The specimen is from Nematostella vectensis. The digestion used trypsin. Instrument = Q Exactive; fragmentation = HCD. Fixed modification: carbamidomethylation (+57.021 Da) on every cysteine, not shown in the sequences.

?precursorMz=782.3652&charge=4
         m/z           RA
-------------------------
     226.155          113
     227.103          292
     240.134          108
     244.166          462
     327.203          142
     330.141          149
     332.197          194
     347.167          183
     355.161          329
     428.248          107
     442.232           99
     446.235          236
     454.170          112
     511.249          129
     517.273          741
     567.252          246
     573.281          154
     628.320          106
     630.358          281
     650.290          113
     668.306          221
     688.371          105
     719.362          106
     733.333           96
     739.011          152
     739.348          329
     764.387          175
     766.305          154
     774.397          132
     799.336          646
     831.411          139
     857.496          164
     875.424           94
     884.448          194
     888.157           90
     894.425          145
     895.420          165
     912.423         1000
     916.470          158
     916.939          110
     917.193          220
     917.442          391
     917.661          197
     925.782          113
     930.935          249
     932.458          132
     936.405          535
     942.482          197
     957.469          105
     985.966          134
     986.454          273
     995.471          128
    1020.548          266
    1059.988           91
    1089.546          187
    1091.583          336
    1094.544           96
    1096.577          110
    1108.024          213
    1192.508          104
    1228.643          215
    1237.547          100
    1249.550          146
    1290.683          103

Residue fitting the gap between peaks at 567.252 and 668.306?
The residue mass of threonine (T) is 101.048, which matches the gap of 101.054.

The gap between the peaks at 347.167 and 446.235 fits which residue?
The gap amounts to 99.068; the matching residue is valine (V) at residue mass 99.068.

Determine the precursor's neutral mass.
3125.432 Da, the result of (m/z minus 1.00728) times 4.

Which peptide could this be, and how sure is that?
DGSGHITMIPEQAEDMWHAYNLIAVGDR
Estimated confidence: 99%
Next best: none in contention

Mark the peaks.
{"b9": 912.423, "y5": 517.273, "b8": 799.336, "y10": 1091.583, "int(PEQ)": 355.161, "y26^4": 739.348, "int(PE)": 227.103, "y6": 630.358, "y17-NH3^2": 986.454, "y9": 1020.548, "y16^2": 930.935, "b6": 567.252, "y4": 446.235, "b7": 668.306, "y11": 1228.643, "y19^2": 1108.024, "y3": 347.167, "y13-H2O^2": 764.387, "y15^2": 895.420, "y19^3": 739.011, "y3-NH3": 330.141, "b12-NH3": 1249.550, "y17-H2O^2": 985.966, "b7-H2O": 650.290, "b5": 454.170, "b21^2": 1192.508}